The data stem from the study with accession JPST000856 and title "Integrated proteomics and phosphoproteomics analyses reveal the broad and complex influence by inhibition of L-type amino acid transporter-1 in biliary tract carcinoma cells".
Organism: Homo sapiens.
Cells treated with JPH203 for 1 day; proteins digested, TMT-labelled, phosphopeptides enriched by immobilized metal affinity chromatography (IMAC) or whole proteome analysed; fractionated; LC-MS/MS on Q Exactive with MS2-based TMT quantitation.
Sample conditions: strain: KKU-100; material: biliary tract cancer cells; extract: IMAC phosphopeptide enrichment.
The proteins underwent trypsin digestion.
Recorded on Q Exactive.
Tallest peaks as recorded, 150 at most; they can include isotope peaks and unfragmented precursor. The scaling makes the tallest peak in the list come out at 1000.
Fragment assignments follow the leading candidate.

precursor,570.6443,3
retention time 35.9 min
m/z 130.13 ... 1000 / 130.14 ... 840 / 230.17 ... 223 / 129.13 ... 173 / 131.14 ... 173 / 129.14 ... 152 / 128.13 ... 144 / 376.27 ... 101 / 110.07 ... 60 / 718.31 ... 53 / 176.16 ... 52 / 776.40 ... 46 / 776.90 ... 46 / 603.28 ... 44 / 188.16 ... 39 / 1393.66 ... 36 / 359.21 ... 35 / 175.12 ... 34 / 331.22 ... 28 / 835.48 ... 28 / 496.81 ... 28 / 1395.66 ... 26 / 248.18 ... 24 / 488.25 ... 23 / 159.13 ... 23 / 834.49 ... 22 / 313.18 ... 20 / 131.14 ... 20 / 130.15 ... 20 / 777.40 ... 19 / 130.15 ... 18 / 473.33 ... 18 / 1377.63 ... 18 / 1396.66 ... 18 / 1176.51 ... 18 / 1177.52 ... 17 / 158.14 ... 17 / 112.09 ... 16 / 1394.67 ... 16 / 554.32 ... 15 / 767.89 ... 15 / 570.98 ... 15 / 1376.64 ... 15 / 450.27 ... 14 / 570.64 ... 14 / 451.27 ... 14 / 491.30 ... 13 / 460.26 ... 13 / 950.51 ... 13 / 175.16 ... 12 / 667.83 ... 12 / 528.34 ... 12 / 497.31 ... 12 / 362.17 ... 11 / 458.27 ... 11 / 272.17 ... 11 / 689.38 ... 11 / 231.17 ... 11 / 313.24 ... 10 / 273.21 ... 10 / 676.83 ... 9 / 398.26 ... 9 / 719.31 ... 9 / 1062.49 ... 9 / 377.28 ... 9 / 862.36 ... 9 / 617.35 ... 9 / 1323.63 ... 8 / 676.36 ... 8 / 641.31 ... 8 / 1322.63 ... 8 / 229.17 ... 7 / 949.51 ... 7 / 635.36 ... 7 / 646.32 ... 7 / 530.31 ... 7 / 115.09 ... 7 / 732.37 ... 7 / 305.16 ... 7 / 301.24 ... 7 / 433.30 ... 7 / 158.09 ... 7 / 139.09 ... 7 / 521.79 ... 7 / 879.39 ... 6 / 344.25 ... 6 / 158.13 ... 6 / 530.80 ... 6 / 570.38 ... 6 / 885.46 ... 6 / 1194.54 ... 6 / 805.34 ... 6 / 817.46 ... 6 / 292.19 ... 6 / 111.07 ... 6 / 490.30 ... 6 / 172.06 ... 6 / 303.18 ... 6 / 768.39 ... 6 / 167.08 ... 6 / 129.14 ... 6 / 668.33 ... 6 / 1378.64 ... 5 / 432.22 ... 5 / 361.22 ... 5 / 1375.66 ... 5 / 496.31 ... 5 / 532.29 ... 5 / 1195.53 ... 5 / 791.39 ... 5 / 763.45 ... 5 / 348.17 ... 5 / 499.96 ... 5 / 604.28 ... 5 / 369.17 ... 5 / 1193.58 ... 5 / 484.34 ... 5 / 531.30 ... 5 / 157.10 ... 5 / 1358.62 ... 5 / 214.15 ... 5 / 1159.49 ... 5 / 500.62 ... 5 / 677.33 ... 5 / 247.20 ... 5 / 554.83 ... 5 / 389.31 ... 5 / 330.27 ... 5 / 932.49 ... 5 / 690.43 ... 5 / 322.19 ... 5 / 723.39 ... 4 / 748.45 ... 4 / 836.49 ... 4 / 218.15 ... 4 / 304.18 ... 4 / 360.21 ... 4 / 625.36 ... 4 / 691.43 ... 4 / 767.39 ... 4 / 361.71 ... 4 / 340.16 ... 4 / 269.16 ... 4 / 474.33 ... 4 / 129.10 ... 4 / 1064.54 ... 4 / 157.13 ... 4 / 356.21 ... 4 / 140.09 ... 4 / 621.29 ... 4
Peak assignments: 376.27 y1 +K(tmt), 491.30 y2 +D, 496.81 y5++ +SGK(tmt), 554.32 y6++ +D, 676.36 y8++ +ED, 359.21 b1 +(tmt)-E, 488.25 b2 +E, 603.28 b3 +D, 718.31 b4 +D, 805.34 b5 +S, 862.36 b6 +G, 667.83 b8++ +K(tmt)D, 331.22 a1, 460.26 a2, 570.64 parent+++, 617.35 internal DSGK(tmt), 230.17 whole tag, 128.13 tag reporter, 129.13 tag reporter, 129.14 tag reporter, 129.14 tag reporter, 130.13 tag reporter, 130.14 tag reporter, 130.15 tag reporter, 130.15 tag reporter, 131.14 tag reporter, 131.14 tag reporter, 231.17 whole tag 13C, 360.21 b1 13C, 377.28 y1 13C, 497.31 y5++ 13C, 554.83 y6++ 13C, 570.98 parent+++ 13C, 604.28 b3 13C, 668.33 b8++ 13C, 719.31 b4 13C
Leading candidate: (tmt)-EEDDSGK(tmt)DK(tmt)
ID confidence: near certain, 99%
Theoretical neutral mass: 1708.9088 Da
Precursor error: +1.3 ppm
Precursor neutral mass: 1708.911 Da